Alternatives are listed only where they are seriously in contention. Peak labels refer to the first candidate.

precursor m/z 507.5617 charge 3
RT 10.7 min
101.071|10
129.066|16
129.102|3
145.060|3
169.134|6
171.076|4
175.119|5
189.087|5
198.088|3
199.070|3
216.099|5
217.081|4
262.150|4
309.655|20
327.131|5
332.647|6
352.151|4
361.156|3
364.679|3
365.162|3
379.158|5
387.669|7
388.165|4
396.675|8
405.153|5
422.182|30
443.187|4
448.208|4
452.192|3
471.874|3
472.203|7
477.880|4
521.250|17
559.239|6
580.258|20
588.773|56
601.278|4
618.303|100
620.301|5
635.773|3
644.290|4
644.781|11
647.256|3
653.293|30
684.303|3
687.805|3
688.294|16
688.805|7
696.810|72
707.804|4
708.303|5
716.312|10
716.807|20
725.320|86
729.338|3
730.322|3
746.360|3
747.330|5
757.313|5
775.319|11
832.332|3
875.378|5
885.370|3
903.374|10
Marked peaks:
- 175.119: y1
- 262.150: y2
- 422.182: y3
- 521.250: y4
- 618.303: y5
- 309.655: y5²⁺
- 746.360: y6
- 588.773: y10²⁺
- 653.293: y11²⁺
- 696.810: y12²⁺
- 725.320: y13²⁺
- 129.066: b2
- 216.099: b3
- 775.319: b8
- 388.165: b8²⁺
- 903.374: b9
- 452.192: b9²⁺
- 405.153: y3-NH3
- 601.278: y5-NH3
- 729.338: y6-NH3
- 364.679: y6-H2O²⁺
- 580.258: y10-NH3²⁺
- 644.290: y11-H2O²⁺
- 644.781: y11-NH3²⁺
- 687.805: y12-H2O²⁺
- 688.294: y12-NH3²⁺
- 716.312: y13-H2O²⁺
- 716.807: y13-NH3²⁺
- 198.088: b3-H2O
- 327.131: b4-H2O
- 379.158: b8-H2O²⁺
- 885.370: b9-H2O
- 443.187: b9-H2O²⁺
- 101.071: a2
- 875.378: a9
- 145.060: int GS
- 189.087: int SE-CO
- 199.070: int SE-H2O
- 217.081: int SE
Peptide call: AGSEGRGC[Carbamidomethyl]QPVC[Carbamidomethyl]SR (prob. 99%)
Mods: carbamidomethylation on C8 and carbamidomethylation on C12 | Calculated mass: 1519.6620 Da | Mass error: +0.8 ppm | Share of listed intensity explained: 84% | Observed mass: 1519.663 Da | Order not shown by the fragments: G5-C8

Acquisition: Sample details: run type: standard. These are HCD spectra. Source: synthetic peptides.